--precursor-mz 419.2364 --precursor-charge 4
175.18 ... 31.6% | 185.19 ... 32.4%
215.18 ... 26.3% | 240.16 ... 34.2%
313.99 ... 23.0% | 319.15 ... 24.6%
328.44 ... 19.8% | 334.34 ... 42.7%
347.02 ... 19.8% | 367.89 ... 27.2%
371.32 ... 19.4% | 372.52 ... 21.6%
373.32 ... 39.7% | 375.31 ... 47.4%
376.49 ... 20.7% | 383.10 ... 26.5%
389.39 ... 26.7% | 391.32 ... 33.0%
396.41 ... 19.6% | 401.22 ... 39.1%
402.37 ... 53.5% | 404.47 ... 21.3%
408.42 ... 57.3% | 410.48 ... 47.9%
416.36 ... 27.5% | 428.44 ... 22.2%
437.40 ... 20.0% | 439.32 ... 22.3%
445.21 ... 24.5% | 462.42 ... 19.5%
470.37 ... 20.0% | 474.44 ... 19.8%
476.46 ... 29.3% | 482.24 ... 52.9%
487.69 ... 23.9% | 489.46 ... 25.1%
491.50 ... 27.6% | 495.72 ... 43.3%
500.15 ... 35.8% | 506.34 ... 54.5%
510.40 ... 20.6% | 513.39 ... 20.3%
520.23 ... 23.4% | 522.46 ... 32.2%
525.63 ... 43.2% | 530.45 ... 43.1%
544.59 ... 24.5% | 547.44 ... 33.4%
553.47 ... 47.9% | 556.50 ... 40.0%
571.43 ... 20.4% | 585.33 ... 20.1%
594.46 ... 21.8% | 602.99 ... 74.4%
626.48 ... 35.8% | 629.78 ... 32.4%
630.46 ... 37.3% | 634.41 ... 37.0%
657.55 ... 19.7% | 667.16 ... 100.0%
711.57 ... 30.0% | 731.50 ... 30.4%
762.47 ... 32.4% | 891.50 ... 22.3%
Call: VLEKVDVEQKMSIR 0.99
Modifications: none
Matched intensity: 33%
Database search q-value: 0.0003
Protein's organism: Pogona vitticeps
Precursor neutral mass: 1672.916 Da
Fragment annotation:
- y1, 175.18
- y3, 375.31
- y4, 506.34
- y5, 634.41
- y6, 762.47
- y7, 891.50
- y8^2+, 495.72
- y9^2+, 553.47
- y10^2+, 602.99
- y10^3+, 402.37
- y11^2+, 667.16
- y11^3+, 445.21
- y12^2+, 731.50
- b4, 470.37
- b10^2+, 585.33
- a2, 185.19

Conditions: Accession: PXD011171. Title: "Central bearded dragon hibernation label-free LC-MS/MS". Biological source: Pogona vitticeps. The proteins underwent trypsin digestion. The measurements were made on Orbitrap Fusion Lumos. Fragments were measured at unit resolution, so match them within 0.5 m/z.